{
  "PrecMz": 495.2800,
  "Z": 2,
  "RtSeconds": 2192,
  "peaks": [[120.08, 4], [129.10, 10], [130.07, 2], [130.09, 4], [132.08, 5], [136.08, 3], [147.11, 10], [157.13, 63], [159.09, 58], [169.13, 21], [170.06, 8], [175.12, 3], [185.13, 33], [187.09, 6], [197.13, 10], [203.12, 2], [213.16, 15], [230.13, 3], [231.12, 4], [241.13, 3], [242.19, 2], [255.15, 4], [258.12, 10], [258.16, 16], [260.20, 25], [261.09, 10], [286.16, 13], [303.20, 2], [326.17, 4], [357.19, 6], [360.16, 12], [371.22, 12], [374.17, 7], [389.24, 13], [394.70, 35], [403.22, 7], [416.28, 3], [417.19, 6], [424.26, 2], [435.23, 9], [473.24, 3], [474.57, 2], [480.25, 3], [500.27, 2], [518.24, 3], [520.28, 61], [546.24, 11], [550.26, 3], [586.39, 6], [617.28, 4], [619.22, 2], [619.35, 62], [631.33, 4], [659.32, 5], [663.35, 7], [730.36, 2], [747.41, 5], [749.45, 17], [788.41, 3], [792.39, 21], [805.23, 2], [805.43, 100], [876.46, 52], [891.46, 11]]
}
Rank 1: LAWVMELK
How sure: confident
Alternatives: none
Modifications: none
Share of listed intensity explained: 75%
Bond coverage: 7 of 7
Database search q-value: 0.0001
Species: Akkermansia muciniphila
Measured neutral mass: 988.545 Da
Residues the ladder does not order: none
Annotated peaks: y1-H2O (129.10), y1-NH3 (130.09), y1 (147.11), a2 (157.13), imm. W (159.09), b2 (185.13), int. VM-CO (203.12), int. AW-CO (230.13), int. VM (231.12), y2-H2O (242.19), int. AW (258.12), int. WV-CO (258.16), y2 (260.20), int. ME (261.09), int. WV (286.16), int. AWV (357.19), int. VME (360.16), int. MEL (374.17), y3 (389.24), y6-NH3 2+ (394.70), y6 2+ (403.22), int. WVM (417.19), int. VMEL (473.24), y4 (520.28), int. WVME (546.24), y5 (619.35), b6 (730.36), y6 (805.43), y7 (876.46)

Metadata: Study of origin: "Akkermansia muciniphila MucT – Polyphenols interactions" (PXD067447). Taxonomy: Akkermansia muciniphila ATCC BAA-835. Conditions of this sample: strain: MucT (ATCC BAA-835); material: cells; medium: basal medium; treatment: vehicle control; time: 21 h. Peptides were generated by digestion with trypsin. Precursors were fragmented using HCD; instrument: Orbitrap Exploris 480.